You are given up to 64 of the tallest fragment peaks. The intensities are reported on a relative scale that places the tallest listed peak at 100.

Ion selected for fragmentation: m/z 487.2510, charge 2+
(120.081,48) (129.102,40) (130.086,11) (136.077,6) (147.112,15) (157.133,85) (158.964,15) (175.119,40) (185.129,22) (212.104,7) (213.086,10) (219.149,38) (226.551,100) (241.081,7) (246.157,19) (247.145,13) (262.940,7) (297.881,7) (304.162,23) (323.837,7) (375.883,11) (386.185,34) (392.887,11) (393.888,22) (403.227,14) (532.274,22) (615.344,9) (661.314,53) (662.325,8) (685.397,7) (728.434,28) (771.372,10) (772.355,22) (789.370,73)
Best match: ALQEEVER
Conf.: near certain, 99%
Modified residues: none
Elemental formula: C40H68N12O16
Monoisotopic mass: 972.4876 Da
Error: -0.2 ppm
Matched intensity: 47%
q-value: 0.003
Protein: NAD-binding protein (FOMPIDRAFT_87758, S8FRI0)
Measured neutral mass: 972.487 Da
Fragment matches: 157.133: a(2), 175.119: y(1), 185.129: b(2), 304.162: y(2), 386.185: y(6)-H2O++, 403.227: y(3), 532.274: y(4), 661.314: y(5), 771.372: y(6)-H2O, 772.355: y(6)-NH3, 789.370: y(6)

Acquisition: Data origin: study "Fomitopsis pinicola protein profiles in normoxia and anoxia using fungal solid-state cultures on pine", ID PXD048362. Sample: Fomitopsis pinicola. Peptides were generated by digestion with trypsin. Instrument of acquisition: Orbitrap Exploris 480.